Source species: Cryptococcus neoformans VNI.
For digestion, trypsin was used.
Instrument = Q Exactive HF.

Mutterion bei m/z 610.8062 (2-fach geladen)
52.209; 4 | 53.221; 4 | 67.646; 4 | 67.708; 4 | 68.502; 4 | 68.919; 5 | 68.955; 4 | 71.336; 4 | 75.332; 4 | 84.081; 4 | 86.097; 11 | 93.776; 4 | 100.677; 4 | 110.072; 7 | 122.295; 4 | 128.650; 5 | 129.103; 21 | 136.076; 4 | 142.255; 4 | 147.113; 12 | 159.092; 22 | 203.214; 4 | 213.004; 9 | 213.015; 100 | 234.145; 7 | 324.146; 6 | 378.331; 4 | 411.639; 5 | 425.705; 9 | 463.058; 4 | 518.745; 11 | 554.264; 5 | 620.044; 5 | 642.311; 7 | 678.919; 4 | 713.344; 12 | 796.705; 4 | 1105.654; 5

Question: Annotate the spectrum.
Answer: y1 +K = 147.11 | y2 +S = 234.15 | y6 = 642.31 | y7 +A = 713.34 | y8++ +H = 425.71 | y9++ +W = 518.75 | y10++ +A = 554.26 | y1-H2O = 129.10 | imm K-NH3 = 84.08 | imm L/I = 86.10 | imm H = 110.07 | imm Y = 136.08 | imm W = 159.09

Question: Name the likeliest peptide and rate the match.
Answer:
#1 LAWHASGTYSK: very strong

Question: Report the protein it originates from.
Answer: Cytochrome c peroxidase, mitochondrial (CCP1, Q6URB0), residues 135 to 145.

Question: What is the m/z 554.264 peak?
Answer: The signal at m/z 554.264 is annotated y10++: the last 10 residues (AWHASGTYSK), charge 2+.

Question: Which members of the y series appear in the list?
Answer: y1, y2, y6, y7, y8, y9 and y10.